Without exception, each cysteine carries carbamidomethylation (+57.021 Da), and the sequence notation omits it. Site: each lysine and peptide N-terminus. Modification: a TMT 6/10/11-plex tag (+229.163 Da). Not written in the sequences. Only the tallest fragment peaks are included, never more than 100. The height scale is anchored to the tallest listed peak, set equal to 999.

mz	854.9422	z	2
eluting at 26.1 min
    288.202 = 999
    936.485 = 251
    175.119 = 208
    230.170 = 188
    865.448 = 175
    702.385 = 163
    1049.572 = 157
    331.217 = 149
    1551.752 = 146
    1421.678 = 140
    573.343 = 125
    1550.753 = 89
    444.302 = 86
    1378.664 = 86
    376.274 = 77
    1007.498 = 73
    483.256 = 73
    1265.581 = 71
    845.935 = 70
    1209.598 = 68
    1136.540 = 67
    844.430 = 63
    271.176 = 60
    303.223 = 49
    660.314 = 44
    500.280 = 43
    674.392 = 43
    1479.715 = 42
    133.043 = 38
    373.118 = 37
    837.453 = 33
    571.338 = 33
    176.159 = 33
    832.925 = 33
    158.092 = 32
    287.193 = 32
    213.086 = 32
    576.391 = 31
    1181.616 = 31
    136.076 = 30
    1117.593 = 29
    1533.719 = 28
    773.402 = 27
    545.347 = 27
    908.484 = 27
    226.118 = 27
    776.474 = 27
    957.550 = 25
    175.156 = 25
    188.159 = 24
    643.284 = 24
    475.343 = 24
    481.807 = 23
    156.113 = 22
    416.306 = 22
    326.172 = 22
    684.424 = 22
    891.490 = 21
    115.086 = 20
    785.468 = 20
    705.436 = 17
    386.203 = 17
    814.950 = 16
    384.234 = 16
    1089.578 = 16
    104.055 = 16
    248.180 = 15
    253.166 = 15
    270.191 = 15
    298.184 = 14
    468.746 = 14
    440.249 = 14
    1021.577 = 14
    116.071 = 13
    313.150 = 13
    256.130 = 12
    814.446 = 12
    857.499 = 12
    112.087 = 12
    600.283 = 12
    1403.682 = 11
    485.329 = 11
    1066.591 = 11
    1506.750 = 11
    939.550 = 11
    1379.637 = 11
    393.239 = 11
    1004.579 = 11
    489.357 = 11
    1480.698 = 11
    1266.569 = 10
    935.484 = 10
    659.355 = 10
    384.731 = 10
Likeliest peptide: TLEEYAICPDLR
Confidence: 99%
Elemental formula: C72[13C]4H122N17[15N]O24S | Monoisotopic mass: 1707.8705 Da | Explained intensity: 75% | Bond coverage: 10 of 11 | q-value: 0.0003 | From protein: Phosphoglucomutase 5 (PGM5, A0A8V0YJR4) | Protein positions: 158-169 | Precursor neutral mass: 1707.870 Da | Residues the ladder does not order: P9-D10
Fragment annotation:
- 112.087: immonium R-NH3
- 133.043: immonium C(cam)
- 136.076: immonium Y
- 158.092: y1-NH3
- 175.119: y1
- 213.086: int(PD)
- 230.170: intact tag
- 270.191: y2-H2O
- 271.176: y2-NH3
- 288.202: y2
- 303.223: a1
- 326.172: int(PDL)
- 331.217: b1
- 373.118: int(CPD)
- 386.203: y3-NH3
- 416.306: a2
- 444.302: b2
- 483.256: y4-NH3
- 500.280: y4
- 545.347: a3
- 573.343: b3
- 643.284: y5-NH3
- 660.314: y5
- 674.392: a4
- 702.385: b4
- 773.402: y6
- 837.453: a5
- 844.430: y7
- 845.935: precursor-H2O++
- 865.448: b5
- 936.485: b6
- 1007.498: y8
- 1021.577: a7
- 1049.572: b7
- 1136.540: y9
- 1209.598: b8
- 1265.581: y10
- 1378.664: y11
- 1421.678: b10

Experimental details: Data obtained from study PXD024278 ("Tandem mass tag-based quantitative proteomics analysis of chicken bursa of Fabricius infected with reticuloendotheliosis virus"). Taxonomy: Gallus gallus. Conditions of this sample: strain: specific-pathogen-free chicken; material: bursa of Fabricius; fraction: 8. The protease used was trypsin. The fragmentation method was HCD, and the measurements were made on Q Exactive Plus.